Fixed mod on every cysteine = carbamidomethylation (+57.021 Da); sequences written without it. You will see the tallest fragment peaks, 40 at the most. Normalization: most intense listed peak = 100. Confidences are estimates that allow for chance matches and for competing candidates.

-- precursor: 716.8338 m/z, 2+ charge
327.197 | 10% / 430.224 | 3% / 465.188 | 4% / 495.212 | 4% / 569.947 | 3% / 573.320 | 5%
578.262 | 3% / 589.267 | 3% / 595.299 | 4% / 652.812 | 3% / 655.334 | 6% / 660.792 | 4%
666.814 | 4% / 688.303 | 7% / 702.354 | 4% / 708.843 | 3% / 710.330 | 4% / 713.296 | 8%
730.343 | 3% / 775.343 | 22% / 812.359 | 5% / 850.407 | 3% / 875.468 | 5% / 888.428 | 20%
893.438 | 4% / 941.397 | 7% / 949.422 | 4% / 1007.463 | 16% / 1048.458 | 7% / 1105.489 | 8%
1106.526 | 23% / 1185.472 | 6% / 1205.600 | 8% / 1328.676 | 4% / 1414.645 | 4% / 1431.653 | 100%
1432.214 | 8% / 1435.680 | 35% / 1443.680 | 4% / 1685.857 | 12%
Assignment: VDLGCISEEDPAK (confidence 0.99)
Mods: only the fixed ones
Formula: C59H97N15O24S
Error: -1.5 ppm
Matched intensity: 17%
Bond coverage: 6 of 12
Species: Mus musculus
Order not fixed by the main ion series: V1-L3, D10-K13
Labelled peaks:
- 775.343: y7+
- 888.428: y8+
- 1105.489: y10+
- 1048.458: y9+
- 688.303: y6+
- 430.224: y4+

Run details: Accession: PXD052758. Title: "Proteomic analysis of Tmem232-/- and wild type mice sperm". The material is from Mus musculus. Conditions of this sample: material: sperm from caudal epididymis; time: 8 weeks old; multiplexed genotypes: Tmem232 knockout and wild type. Digestion: trypsin. The instrument in this experiment was timsTOF Pro. These are deconvoluted peaks, so an ion of higher charge, the precursor included, can appear at its 1+ m/z.